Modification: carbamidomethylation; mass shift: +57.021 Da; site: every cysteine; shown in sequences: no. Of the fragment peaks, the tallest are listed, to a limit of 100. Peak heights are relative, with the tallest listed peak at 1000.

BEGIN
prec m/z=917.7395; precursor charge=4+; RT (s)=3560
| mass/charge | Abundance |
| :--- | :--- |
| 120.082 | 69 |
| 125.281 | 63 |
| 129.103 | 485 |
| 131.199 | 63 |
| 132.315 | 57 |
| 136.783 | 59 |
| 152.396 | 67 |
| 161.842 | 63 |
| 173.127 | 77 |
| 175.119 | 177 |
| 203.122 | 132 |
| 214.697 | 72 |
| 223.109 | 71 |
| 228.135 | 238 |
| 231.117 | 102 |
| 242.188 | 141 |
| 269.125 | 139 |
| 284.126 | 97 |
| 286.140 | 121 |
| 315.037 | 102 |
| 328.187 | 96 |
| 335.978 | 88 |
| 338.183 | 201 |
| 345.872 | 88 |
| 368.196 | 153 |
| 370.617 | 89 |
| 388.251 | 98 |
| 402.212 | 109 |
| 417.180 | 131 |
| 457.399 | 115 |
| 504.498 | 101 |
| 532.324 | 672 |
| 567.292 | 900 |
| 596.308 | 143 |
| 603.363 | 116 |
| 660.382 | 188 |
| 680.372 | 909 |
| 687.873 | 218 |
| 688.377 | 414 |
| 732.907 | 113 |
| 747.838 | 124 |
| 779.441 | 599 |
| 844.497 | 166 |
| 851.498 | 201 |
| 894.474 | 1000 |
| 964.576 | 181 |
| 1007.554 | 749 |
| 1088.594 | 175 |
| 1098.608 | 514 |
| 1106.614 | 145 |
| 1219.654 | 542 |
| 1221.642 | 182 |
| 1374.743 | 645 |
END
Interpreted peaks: {"y1 +R": 175.119, "y2 +Y": 338.183, "y4 +TQ": 567.292, "y5 +L": 680.372, "y6 +V": 779.441, "y7 +D": 894.474, "y8 +L": 1007.554, "y9 +V": 1106.614, "y12 +PGN": 1374.743, "y12++": 687.873, "b2 +LK": 242.188, "b8": 851.498, "b9 +I": 964.576, "b12++ +GAL": 603.363, "b15++ +GDS": 732.907, "int(IN)": 228.135, "int(PGN)": 269.125, "int(PAD)": 284.126, "int(LGD)": 286.140, "int(VLD)": 328.187, "int(PGNV)": 368.196, "int(PGNVLD)": 596.308}
Proposed sequence: LKPADINVIGALGDSLTAGNGAGSTPGNVLDVLTQYR
Estimated probability: 90%
Modifications: none
Calculated monoisotopic mass: 3666.9217 Da
Error: +2.0 ppm
From protein: Phospholipase B1, membrane-associated (PLB1, Q6P1J6)
Residues: 386-422
Precursor neutral mass: 3666.929 Da
Stretches of unproven order: L1-K2, P3-V8, G10-L12, G13-S15, L16-T25, P26-N28, T34-Q35

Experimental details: Sample species: Homo sapiens. Proteolytic enzyme: trypsin. These are HCD spectra.